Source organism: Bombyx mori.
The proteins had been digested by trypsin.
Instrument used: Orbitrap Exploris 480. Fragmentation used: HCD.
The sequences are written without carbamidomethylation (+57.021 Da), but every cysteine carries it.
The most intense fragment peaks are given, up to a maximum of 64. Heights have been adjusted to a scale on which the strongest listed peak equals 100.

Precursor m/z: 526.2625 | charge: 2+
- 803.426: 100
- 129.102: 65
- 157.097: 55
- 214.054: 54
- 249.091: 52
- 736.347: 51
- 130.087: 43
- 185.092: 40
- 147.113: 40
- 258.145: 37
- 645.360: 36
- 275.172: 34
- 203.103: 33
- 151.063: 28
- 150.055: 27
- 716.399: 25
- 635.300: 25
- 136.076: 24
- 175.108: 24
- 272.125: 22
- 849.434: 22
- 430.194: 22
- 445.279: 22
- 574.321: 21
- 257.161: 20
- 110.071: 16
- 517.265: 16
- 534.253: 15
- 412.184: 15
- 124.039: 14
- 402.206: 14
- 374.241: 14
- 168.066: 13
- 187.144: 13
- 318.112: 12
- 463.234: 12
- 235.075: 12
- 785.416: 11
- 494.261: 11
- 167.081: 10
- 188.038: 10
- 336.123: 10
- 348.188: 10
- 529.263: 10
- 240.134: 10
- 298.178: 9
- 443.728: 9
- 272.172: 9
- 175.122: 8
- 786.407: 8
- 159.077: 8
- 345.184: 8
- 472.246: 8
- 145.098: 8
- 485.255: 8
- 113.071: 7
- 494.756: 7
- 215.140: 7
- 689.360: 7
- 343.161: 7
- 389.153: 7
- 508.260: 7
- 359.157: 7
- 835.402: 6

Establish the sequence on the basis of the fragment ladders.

Precursor at m/z 526.2625 and 2+, hence neutral mass 1050.510 Da.

y series | from C-terminus | start H2O + H+ (19.018):
y1 147.113: +128.095 = K
y2 275.172: +128.059 = Q
y3 374.241: +99.069 = V
y4 445.279: +71.038 = A
y5 574.321: +129.042 = E
y6 645.360: +71.039 = A
y7 716.399: +71.039 = A
y8 803.426: +87.027 = S
Delta (MH+ - last y): 248.09 = maybe M(+15.99) + T; order not shown

b series (read from the N-terminus; start 1.007, a proton):
b2 249.091: +248.084 = maybe M(+15.99) + T; order not shown
b3 336.123: +87.032 = S

Combined: <gap 248.084>SAAEAVQK. These steps give only the mass of each gap.

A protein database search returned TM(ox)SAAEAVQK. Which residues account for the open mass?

TM(ox) accounts for the 248.084 gap (calc. 248.083).
Peptide mass: 1050.502 Da (calculated).

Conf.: 90%
What each peak is:
- y1-18, 129.102
- y1-17, 130.087
- y1, 147.113
- b2-64, 185.092
- b2, 249.091
- y2-18, 257.161
- y2-17, 258.145
- b3-64, 272.125
- y2, 275.172
- b3-18, 318.112
- b3, 336.123
- b4-64, 343.161
- int. SAAE, 359.157
- y3, 374.241
- b4-18, 389.153
- y4, 445.279
- precursor-64(2+), 494.261
- y5, 574.321
- y6, 645.360
- y7, 716.399
- y8-18, 785.416
- y8-17, 786.407
- y8, 803.426
Likely co-fragmented peptide: TTITTGENSK [z=2] - b2 203.103, y3 348.188, y5 534.253, y6 635.300, y7 736.347, y8 849.434